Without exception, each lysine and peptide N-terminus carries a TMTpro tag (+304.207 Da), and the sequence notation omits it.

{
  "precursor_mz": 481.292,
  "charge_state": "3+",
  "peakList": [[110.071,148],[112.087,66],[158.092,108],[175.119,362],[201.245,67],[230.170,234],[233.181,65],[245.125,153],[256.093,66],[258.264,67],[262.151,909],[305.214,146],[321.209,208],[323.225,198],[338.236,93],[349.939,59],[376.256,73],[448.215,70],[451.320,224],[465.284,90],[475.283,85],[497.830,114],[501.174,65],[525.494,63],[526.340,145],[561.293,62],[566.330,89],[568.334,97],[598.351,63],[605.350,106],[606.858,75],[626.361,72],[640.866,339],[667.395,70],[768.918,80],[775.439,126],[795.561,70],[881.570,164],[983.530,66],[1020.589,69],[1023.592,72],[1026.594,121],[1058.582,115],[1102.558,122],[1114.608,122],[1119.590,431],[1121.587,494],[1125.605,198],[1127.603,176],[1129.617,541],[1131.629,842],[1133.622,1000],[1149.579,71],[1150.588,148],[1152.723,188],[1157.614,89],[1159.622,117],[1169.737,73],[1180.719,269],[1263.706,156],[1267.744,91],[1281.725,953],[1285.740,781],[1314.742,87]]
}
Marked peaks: y2 at 262.151, y1 at 175.119, b6 at 1180.719, a6 at 1152.723, b3 at 881.570, y2-NH3 at 245.125, tag ion at 305.214, b5(2+) at 526.340, b4(2+) at 497.830, y1-NH3 at 158.092, b7 at 1267.744, parent-H2O(3+) at 475.283, y4 at 448.215, imm(R-NH3) at 112.087, y5 at 561.293
Best hit: SKGLGESR
Confidence: 95%
Mods: only the fixed ones | Molecular formula: C49[13C]14H110N14[15N]4O19 | Monoisotopic mass: 1440.8546 Da | Intensity explained: 23% | Bonds covered: 5 of 7 | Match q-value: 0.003 | Protein match: Myelin protein P0 (Mpz, P27573) | Location: 237-244 | Order taken from the database: S1-G3

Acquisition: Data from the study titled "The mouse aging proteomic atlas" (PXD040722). Origin (species): Mus musculus. The digesting enzyme was trypsin. Spectra were acquired on Orbitrap Fusion Lumos.